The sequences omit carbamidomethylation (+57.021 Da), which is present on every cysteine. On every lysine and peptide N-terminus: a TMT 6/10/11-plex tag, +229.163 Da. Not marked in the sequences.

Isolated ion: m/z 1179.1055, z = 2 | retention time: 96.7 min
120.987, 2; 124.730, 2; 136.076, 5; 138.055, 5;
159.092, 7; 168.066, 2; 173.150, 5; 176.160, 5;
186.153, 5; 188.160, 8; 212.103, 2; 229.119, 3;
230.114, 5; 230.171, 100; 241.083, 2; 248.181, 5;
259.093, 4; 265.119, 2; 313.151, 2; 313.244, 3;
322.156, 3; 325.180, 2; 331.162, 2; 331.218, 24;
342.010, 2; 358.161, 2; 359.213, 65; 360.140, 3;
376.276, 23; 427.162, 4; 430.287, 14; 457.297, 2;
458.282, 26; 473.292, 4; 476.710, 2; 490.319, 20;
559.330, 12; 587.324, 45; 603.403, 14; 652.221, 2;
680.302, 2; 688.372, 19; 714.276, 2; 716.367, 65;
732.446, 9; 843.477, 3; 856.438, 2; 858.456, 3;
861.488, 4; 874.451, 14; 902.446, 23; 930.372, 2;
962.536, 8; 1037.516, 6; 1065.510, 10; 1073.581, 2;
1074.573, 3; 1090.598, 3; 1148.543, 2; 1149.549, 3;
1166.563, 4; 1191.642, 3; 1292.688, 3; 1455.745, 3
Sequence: EVEEWYTTQTEELNK (confidence 99%)
Mods: only the fixed ones
Elemental formula: C99[13C]8H163N21[15N]2O36
Precursor error: +5.3 ppm
Explained intensity: 88%
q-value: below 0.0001
Organism: Mus musculus
Measured neutral mass: 2356.196 Da
Residues the ladder does not order: none
Annotated peaks:
m/z 376.276: y1
m/z 490.319: y2
m/z 603.403: y3
m/z 732.446: y4
m/z 861.488: y5
m/z 962.536: y6
m/z 1090.598: y7
m/z 1191.642: y8
m/z 1292.688: y9
m/z 1455.745: y10
m/z 359.213: b1
m/z 458.282: b2
m/z 587.324: b3
m/z 716.367: b4
m/z 902.446: b5
m/z 1065.510: b6
m/z 1166.563: b7
m/z 473.292: y2-NH3
m/z 843.477: y5-H2O
m/z 1148.543: b7-H2O
m/z 331.218: a1
m/z 430.287: a2
m/z 559.330: a3
m/z 688.372: a4
m/z 874.451: a5
m/z 1037.516: a6
m/z 212.103: internal TQ-H2O
m/z 229.119: internal VE
m/z 230.114: internal TQ
m/z 241.083: internal EE-H2O
m/z 259.093: internal EE
m/z 265.119: internal YT
m/z 313.151: internal TTQ-H2O
m/z 331.162: internal TTQ
m/z 358.161: internal VEE
m/z 360.140: internal TEE
m/z 136.076: imm. Y
m/z 159.092: imm. W
m/z 230.171: cleaved tag

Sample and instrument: The analysed material came from Mus musculus. Experimental condition: material: spinal cord, Triton X-100 insoluble fraction; extract: 0.5% Triton X-100 insoluble fraction. Proteolysis was carried out with trypsin. These spectra were measured on Orbitrap Fusion Lumos.